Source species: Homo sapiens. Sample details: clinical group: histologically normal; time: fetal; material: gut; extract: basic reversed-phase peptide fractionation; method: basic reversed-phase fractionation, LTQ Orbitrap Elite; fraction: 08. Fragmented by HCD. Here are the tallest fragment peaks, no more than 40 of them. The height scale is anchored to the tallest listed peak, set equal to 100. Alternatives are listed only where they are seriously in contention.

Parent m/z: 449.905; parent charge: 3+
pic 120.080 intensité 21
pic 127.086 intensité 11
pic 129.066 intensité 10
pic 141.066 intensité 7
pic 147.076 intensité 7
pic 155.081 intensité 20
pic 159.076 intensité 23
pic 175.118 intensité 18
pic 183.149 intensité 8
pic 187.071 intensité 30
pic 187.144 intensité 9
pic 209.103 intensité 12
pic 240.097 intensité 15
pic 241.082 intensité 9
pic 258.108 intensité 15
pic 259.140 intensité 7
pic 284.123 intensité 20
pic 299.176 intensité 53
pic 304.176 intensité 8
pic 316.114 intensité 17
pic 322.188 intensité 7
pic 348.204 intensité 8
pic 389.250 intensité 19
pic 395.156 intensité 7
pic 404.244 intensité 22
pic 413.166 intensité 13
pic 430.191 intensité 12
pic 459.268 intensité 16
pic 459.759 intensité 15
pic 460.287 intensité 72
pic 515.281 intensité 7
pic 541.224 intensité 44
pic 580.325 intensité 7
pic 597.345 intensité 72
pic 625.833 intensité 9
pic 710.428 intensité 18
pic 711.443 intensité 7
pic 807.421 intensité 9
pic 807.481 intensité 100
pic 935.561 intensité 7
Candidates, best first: {"PGEQ(+0.98)QPLHALTR": 0.95}
Modified residues: deamidation on Q4; Elemental formula: C58H94N18O19; Monoisotopic mass: 1346.6943 Da; Share of listed intensity explained: 82%; Protein: Insulin-like growth factor-binding protein 1 (IGFBP1, P08833); Neutral mass: 1346.693 Da; Residues whose order the peaks leave open: L10-T11
Identified fragments:
- a2, 127.086
- b2, 155.081
- GE-CO internal, 159.076
- y1, 175.118
- GE internal, 187.071
- HA internal, 209.103
- Q(+0.98)Q internal, 258.108
- y2-NH3, 259.140
- b3, 284.123
- y5 2+, 299.176
- GEQ(+0.98) internal, 316.114
- LHA internal, 322.188
- PLH internal, 348.204
- y3, 389.250
- b4-H2O, 395.156
- y7 2+, 404.244
- b4, 413.166
- y8-H2O 2+, 459.268
- y8-NH3 2+, 459.759
- y4, 460.287
- b5, 541.224
- y5, 597.345
- y11 2+, 625.833
- y6, 710.428
- y7, 807.481